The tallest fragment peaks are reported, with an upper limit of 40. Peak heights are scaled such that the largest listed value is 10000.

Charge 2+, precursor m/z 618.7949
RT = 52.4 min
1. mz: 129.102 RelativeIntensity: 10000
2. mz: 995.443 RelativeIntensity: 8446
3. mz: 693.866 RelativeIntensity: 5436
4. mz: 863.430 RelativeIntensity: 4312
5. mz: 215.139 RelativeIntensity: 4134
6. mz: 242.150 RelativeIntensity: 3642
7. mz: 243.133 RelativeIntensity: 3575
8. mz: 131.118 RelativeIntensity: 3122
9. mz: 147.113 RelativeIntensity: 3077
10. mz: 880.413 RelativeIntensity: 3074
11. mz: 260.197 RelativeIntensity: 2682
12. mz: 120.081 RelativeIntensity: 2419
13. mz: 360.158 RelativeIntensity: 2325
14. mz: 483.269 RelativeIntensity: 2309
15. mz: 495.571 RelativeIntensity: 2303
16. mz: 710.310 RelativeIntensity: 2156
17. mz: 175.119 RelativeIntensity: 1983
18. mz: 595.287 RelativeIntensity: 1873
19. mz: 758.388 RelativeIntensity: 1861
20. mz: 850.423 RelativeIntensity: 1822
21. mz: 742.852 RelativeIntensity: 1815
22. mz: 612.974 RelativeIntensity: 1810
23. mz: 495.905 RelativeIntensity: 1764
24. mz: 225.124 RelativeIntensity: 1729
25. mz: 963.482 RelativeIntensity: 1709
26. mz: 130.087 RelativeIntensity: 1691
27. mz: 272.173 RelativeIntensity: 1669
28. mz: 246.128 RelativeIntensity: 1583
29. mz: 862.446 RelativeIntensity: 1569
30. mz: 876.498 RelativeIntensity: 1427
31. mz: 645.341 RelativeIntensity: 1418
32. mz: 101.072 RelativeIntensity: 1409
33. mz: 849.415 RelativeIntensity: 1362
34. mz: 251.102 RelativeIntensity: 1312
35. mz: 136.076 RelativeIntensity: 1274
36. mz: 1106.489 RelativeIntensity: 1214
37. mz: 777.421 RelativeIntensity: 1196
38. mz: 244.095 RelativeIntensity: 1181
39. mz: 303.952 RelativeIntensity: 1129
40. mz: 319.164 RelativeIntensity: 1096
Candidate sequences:
#1 LQDGLDQYER, very strong, 99%
Calculated monoisotopic mass: 1235.5782 Da; Precursor mass error: -2.4 ppm; Explained intensity: 26%; Cleavages seen: 5 of 9; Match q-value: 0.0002; From protein: Armadillo-like helical domain-containing protein 3 (Armh3, Q6PD19); Neutral mass: 1235.575 Da
Peaks accounted for:
immonium Q 101.072
immonium Y 136.076
y1 175.119
b2-17 225.124
b2 242.150
y4 595.287
y5 710.310
y7 880.413
y8 995.443

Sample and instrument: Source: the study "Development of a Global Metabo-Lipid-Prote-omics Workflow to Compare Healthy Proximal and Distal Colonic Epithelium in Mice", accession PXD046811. The biological material was derived from Mus musculus. Recorded for this sample: genotype: wild type; health: healthy. Cleaved with trypsin. MS2 spectra: HCD, acquired on Q Exactive HF-X.